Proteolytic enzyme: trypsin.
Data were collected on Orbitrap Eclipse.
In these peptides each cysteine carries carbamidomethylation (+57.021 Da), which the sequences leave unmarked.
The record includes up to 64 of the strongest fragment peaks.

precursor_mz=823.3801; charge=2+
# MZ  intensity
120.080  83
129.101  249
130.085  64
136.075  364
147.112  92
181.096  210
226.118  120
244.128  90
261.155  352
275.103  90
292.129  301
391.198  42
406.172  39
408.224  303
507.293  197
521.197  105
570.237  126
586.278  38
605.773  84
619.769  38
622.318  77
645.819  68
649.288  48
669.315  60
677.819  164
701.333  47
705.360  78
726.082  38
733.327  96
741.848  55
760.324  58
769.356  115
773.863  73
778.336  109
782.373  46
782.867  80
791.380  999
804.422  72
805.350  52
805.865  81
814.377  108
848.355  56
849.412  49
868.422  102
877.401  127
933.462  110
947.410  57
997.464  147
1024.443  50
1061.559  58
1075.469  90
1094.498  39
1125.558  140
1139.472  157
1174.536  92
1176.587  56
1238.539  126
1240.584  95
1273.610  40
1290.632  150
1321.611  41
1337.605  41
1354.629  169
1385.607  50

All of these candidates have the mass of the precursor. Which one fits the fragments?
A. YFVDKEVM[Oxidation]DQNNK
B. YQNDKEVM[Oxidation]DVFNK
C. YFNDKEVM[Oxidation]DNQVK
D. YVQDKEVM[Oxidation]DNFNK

B, sequence YQNDKEVM[Oxidation]DVFNK. Compare the matched b and y ions: 5 for A, 25 for B, 3 for C and 8 for D.

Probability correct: 0.99
Peak assignments:
147.11  y1
261.16  y2
408.22  y3
507.29  y4
622.32  y5
769.36  y6
868.42  y7
997.46  y8
1125.56  y9
1240.58  y10
1354.63  y11
677.82  y11(2+)
741.85  y12(2+)
292.13  b2
406.17  b3
521.20  b4
649.29  b5
778.34  b6
877.40  b7
1024.44  b8
1139.47  b9
570.24  b9(2+)
1238.54  b10
619.77  b10(2+)
1385.61  b11
129.10  y1-H2O
130.09  y1-NH3
244.13  y2-NH3
391.20  y3-NH3
705.36  y6-CH4SO
804.42  y7-CH4SO
933.46  y8-CH4SO
1061.56  y9-CH4SO
1176.59  y10-CH4SO
1290.63  y11-CH4SO
1337.61  y11-NH3
645.82  y11-CH4SO(2+)
733.33  y12-NH3(2+)
275.10  b2-NH3
760.32  b6-H2O
1075.47  b9-CH4SO
1174.54  b10-CH4SO
1321.61  b11-CH4SO
849.41  a7
791.38  precursor-CH4SO(2+)
814.38  precursor-H2O(2+)
120.08  imm. F
136.08  imm. Y